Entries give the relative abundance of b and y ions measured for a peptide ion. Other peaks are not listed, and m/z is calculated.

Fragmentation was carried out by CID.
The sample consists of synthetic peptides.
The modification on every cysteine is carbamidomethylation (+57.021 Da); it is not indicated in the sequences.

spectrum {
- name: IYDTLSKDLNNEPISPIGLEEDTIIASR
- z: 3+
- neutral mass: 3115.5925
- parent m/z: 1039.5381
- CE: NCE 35
M/Z|Int.|ion
333.188|5|y3
392.182|1|b3
446.272|11|y4
468.737|1|b8 2+
493.229|1|b4
559.356|4|y5
606.313|4|b5
639.322|2|b11 2+
660.404|12|y6
693.345|2|b6
703.844|7|b12 2+
707.383|43|y13 2+
750.899|47|y14 2+
752.370|15|b13 2+
775.431|12|y7
807.441|3|y15 2+
808.912|11|b14 2+
821.440|4|b7
852.428|16|b15 2+
855.967|100|y16 2+
900.954|4|b16 2+
904.473|22|y8
920.489|13|y17 2+
936.467|7|b8
957.496|18|b17 2+
977.510|13|y18 2+
986.007|6|b18 2+
1033.516|4|y9
1049.551|6|b9
1091.073|3|y20 2+
1107.070|5|b20 2+
1146.600|14|y10
1148.587|5|y21 2+
1163.594|11|b10
1171.592|3|b21 2+
1203.622|58|y11
1212.635|3|y22 2+
1229.105|2|b22 2+
1256.151|16|y23 2+
1277.637|11|b11
1279.629|7|b23 2+
1312.693|4|y24 2+
1316.706|5|y12
1336.171|10|b24 2+
1363.216|3|y25 2+
1392.713|12|b25 2+
1406.680|47|b12
1413.758|46|y13
1420.730|6|y26 2+
1428.232|6|b26 2+
1471.748|2|b27 2+
1500.790|26|y14
1502.261|9|y27 2+
1503.733|3|b13
1613.875|2|y15
1616.817|15|b14
1703.849|11|b15
1710.927|8|y16
}

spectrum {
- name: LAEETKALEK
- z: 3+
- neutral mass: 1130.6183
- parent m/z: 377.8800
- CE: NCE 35
M/Z|Int.|ion
147.113|3|y1
185.128|19|b2
230.642|2|y4 2+
294.689|1|y5 2+
314.171|2|b3
336.682|1|b6 2+
345.213|43|y6 2+
372.200|22|b7 2+
389.239|1|y3
409.735|2|y7 2+
443.214|8|b4
460.277|6|y4
474.256|83|y8 2+
493.264|3|b9 2+
509.774|100|y9 2+
}

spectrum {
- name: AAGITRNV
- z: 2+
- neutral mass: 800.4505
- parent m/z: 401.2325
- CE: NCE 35
M/Z|Int.|ion
118.086|4|y1
143.081|21|b2
200.103|7|b3
232.129|4|y2
285.672|8|b6 2+
301.685|1|y5 2+
313.187|50|b4
330.195|9|y6 2+
342.693|18|b7 2+
365.714|8|y7 2+
388.230|9|y3
414.235|4|b5
489.278|100|y4
570.336|7|b6
602.362|6|y5
659.383|58|y6
684.379|6|b7
}

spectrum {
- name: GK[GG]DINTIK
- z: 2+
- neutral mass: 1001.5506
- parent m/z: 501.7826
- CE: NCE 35
M/Z|Int.|ion
147.113|6|y1
260.197|8|y2
264.642|3|b4 2+
294.689|1|y5 2+
300.167|21|b2
361.245|10|y3
372.188|7|b6 2+
415.194|16|b3
428.730|3|b7 2+
473.272|98|y7 2+
475.287|26|y4
528.278|7|b4
588.372|25|y5
642.321|6|b5
703.398|100|y6
743.368|8|b6
856.452|21|b7
}

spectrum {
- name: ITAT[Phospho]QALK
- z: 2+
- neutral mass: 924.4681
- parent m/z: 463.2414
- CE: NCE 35
M/Z|Int.|ion
147.113|17|y1
215.139|40|b2
260.197|12|y2
331.234|9|y3
356.175|2|y6 2+
406.699|10|y7 2+
595.249|3|b5
640.307|10|y5
666.286|7|b6
711.344|100|y6
779.370|18|b7
812.391|39|y7
}

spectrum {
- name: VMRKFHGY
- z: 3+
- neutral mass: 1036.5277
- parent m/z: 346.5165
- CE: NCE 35
M/Z|Int.|ion
182.081|11|y1
239.103|10|y2
326.166|2|y5 2+
331.694|34|b5 2+
400.223|31|b6 2+
404.217|14|y6 2+
428.734|20|b7 2+
469.737|100|y7 2+
}

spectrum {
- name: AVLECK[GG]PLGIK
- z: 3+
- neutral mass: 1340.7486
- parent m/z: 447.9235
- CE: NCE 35
M/Z|Int.|ion
171.113|9|b2
264.181|3|y5 2+
284.197|1|b3
317.218|2|y3
385.250|4|y6 2+
408.208|10|b6 2+
413.239|2|b4
430.302|6|y4
465.265|6|y7 2+
527.355|13|y5
529.787|7|y8 2+
573.270|1|b5
586.329|100|y9 2+
635.863|2|y10 2+
}

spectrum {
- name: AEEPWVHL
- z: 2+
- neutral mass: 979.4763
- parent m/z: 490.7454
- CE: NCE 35
M/Z|Int.|ion
201.087|49|b2
269.161|15|y2
277.658|3|y4 2+
326.184|5|y5 2+
330.130|34|b3
368.229|6|y3
390.706|15|y6 2+
425.198|5|b7 2+
427.182|1|b4
455.227|2|y7 2+
554.309|6|y4
613.262|1|b5
651.361|100|y5
712.330|7|b6
780.404|44|y6
}

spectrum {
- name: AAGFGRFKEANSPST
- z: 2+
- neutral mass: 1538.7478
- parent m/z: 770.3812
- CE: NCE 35
M/Z|Int.|ion
304.150|56|y3
347.171|2|b4
391.182|22|y4
418.232|2|b8 2+
482.754|2|b9 2+
490.738|2|y9 2+
505.225|4|y5
518.272|3|b10 2+
560.294|18|b6
568.788|1|y10 2+
575.294|13|b11 2+
576.262|12|y6
597.299|5|y11 2+
618.810|21|b12 2+
667.336|24|b13 2+
670.833|9|y12 2+
699.344|51|y13 2+
705.305|13|y7
707.362|16|b7
710.852|47|b14 2+
734.863|13|y14 2+
833.400|9|y8
835.457|75|b8
964.500|61|b9
980.468|11|y9
1035.537|37|b10
1136.569|3|y10
1149.580|69|b11
1193.591|11|y11
1236.612|100|b12
1397.681|3|y13
}